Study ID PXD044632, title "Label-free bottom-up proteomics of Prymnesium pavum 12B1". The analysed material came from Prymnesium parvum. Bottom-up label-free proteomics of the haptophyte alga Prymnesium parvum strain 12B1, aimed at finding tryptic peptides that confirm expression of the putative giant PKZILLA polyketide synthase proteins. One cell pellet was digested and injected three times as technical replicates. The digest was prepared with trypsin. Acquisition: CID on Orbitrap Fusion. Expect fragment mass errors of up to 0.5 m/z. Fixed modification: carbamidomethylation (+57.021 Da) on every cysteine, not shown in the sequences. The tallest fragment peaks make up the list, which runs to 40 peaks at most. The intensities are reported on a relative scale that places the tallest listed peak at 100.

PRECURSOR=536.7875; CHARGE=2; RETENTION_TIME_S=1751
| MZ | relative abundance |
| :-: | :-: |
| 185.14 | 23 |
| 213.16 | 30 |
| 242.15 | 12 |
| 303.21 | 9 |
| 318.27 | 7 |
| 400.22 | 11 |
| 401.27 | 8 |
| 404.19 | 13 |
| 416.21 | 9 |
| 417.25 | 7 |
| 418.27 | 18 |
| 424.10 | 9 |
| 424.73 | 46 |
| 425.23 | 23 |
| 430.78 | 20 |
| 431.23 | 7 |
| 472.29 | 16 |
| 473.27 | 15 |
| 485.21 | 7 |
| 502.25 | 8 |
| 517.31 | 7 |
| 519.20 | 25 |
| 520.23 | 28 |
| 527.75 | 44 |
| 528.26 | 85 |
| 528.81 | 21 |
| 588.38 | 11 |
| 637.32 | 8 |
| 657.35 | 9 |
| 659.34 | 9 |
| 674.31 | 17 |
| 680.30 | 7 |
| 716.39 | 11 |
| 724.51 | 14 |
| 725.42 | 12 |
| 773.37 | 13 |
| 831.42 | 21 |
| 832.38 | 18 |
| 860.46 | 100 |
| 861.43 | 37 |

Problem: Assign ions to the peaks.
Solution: 416.21 y3 +QLR, 473.27 y4 +G, 588.38 y5 +D, 659.34 y6 +A, 716.39 y7 +G, 773.37 y8 +G, 860.46 y9 +S, 430.78 y9²⁺, 213.16 b2 +IV, 485.21 b6, 657.35 b8 +DG, 185.14 a2, 528.26 precursor-H2O²⁺, 861.43 y9+i

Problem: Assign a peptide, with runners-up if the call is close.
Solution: IVSGGADGQLR
Match confidence: almost certain

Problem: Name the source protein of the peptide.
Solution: Ribosome biogenesis protein WDR12 homolog (AB1Y20_015579, A0AB34K0V2), residues 400 to 410.

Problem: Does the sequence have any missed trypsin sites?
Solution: It has none.

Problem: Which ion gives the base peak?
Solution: At m/z 860.46: y9, corresponding to the last 9 residues (SGGADGQLR), charge 1+.